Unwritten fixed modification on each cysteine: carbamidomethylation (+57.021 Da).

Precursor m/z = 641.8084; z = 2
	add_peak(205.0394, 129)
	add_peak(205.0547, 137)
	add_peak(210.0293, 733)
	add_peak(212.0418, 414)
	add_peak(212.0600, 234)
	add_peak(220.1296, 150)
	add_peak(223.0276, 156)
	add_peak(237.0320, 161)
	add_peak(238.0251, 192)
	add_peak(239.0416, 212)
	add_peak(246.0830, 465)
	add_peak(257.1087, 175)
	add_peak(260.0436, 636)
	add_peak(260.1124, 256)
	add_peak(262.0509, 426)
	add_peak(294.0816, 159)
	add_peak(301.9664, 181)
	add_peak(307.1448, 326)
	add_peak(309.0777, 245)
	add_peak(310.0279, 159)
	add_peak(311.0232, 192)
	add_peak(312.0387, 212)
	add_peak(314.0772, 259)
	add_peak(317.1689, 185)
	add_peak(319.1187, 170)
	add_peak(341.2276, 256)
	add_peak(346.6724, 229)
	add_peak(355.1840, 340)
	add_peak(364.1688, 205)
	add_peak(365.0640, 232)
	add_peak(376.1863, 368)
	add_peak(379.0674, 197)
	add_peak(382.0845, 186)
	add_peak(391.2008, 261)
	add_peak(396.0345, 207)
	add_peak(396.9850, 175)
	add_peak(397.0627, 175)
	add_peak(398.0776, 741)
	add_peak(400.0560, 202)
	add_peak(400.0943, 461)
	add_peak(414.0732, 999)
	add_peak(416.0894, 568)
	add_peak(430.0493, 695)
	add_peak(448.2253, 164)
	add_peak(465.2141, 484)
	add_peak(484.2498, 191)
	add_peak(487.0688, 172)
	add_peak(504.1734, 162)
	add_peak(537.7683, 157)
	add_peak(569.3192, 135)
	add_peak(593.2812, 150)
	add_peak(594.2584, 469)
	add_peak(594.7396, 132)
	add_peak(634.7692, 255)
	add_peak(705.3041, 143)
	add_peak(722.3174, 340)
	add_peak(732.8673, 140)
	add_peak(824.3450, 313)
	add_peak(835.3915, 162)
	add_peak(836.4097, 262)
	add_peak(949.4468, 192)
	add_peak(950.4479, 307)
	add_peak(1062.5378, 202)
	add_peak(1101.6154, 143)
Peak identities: y(2) +CK (307.14), y(3) +G (364.17), y(4) +T (465.21), y(5) +E (594.26), y(6) +Q (722.32), y(7) +L (835.39), y(8) +N (949.45), y(9) +I (1062.54), b(4) (448.23)
Suggested sequence: GYINLQETGCK - probable
PTMs: only the fixed ones
Formula: C54H87N15O19S
Calculated mass: 1281.6023 Da
Precursor mass error: -0.1 ppm
Matched intensity: 14%
Cleavages seen: 8 of 10
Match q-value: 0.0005
Protein match: COX3 mRNA-specific translational activator PET494 (PET494, P07390)
Position in protein: 397-407
Stretches of unproven order: G1-Y2, C10-K11

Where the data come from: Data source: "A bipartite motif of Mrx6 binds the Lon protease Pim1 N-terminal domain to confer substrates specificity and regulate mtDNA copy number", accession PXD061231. Organism(s): Saccharomyces cerevisiae. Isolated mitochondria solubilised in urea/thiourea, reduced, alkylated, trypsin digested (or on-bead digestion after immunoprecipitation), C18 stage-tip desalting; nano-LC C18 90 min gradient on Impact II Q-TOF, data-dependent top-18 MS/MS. Experimental condition: material: mitochondria. Proteins were digested with trypsin. MS/MS acquired on impact II. Fragments with a clear isotope pattern were recalculated as singly charged ions.